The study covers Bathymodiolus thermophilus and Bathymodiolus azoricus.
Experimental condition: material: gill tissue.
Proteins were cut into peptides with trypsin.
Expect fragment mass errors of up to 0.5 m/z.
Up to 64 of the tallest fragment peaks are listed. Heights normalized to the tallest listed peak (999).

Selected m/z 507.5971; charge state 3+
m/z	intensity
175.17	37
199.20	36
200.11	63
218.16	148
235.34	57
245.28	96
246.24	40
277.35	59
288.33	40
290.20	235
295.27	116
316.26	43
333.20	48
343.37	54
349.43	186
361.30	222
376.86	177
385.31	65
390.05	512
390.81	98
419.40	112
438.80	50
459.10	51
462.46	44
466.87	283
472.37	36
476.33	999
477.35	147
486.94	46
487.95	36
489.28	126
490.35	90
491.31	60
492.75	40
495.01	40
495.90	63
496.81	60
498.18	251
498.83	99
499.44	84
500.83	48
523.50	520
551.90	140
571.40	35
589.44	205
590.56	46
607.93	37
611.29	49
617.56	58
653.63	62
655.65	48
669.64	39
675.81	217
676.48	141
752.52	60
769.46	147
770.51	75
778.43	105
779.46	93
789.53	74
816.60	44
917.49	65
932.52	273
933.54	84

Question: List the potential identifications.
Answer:
1. GLEKDPEYLGMIR (prob. 99%)

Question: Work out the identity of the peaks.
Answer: 175.17 -> y1, 288.33 -> y2, 295.27 -> y5 2+, 385.31 -> b7 2+, 419.40 -> y3, 466.87 -> b8 2+, 476.33 -> y4, 477.35 -> y4 isotope, 523.50 -> b9 2+, 551.90 -> b10 2+, 571.40 -> y5-H2O, 589.44 -> y5, 590.56 -> y5 isotope, 617.56 -> b11 2+, 675.81 -> y11 2+, 752.52 -> y6, 769.46 -> b7, 770.51 -> b7 isotope, 932.52 -> b8, 933.54 -> b8 isotope

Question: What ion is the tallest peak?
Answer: m/z 476.33: y4, the last 4 residues (GMIR), charge 1+.

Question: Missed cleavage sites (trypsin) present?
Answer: Cleavage was missed after K4, for a total of 1.

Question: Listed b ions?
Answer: b7, b8, b9, b10 and b11.

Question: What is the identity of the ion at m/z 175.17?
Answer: The annotation at m/z 175.17 is y1, which stands for the last residue (R), charge 1+.